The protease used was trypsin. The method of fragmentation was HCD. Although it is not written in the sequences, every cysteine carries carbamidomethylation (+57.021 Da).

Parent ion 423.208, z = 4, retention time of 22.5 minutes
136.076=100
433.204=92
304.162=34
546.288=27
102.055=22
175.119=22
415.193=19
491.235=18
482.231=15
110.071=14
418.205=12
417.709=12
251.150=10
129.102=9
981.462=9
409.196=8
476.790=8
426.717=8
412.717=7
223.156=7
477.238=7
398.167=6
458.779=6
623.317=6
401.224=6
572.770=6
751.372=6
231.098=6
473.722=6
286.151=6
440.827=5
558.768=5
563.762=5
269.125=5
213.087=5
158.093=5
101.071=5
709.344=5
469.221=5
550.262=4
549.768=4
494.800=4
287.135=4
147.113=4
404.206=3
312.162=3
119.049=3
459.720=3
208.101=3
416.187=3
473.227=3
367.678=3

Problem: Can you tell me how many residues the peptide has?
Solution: 13 residues long.

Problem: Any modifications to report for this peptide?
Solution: None.

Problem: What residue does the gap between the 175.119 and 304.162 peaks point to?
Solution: It works out to 129.043, which fits glutamate (E) (residue mass 129.043).

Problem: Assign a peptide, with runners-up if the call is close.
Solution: HLKEDQTEYLEER
Estimated confidence: 0.99

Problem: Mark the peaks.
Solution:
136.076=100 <Imm-Y>
433.204=92 <y3>
304.162=34 <y2>
546.288=27 <y4>
102.055=22 <Imm-E>
175.119=22 <y1>
415.193=19 <y3-H2O>
491.235=18 <b8^2>
482.231=15 <b8-H2O^2>
110.071=14 <Imm-H>
418.205=12 <b7-NH3^2>
417.709=12 <b7-H2O^2>
251.150=10 <b2>
129.102=9 <none>
981.462=9 <b8>
409.196=8 <none>
476.790=8 <none>
426.717=8 <b7^2>
412.717=7 <none>
223.156=7 <a2>
477.238=7 <none>
398.167=6 <none>
458.779=6 <none>
623.317=6 <b5>
401.224=6 <none>
572.770=6 <b9^2>
751.372=6 <b6>
231.098=6 <int(TE)>
473.722=6 <none>
286.151=6 <y2-H2O>
440.827=5 <none>
558.768=5 <none>
563.762=5 <b9-H2O^2>
269.125=5 <none>
213.087=5 <int(TE-H2O)>
158.093=5 <y1-NH3>
101.071=5 <Imm-Q>
709.344=5 <y5>
469.221=5 <none>
550.262=4 <none>
549.768=4 <none>
494.800=4 <none>
287.135=4 <y2-NH3>
147.113=4 <none>
404.206=3 <none>
312.162=3 <b5^2>
119.049=3 <none>
459.720=3 <none>
208.101=3 <y3-H2O^2>
416.187=3 <none>
473.227=3 <none>
367.678=3 <b6-NH3^2>

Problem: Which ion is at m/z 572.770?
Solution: mz=572.770; ion=b9^2; description=the first 9 residues (HLKEDQTEY), charge 2+

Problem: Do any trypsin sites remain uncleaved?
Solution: Yes, 1; the enzyme did not cut after K3.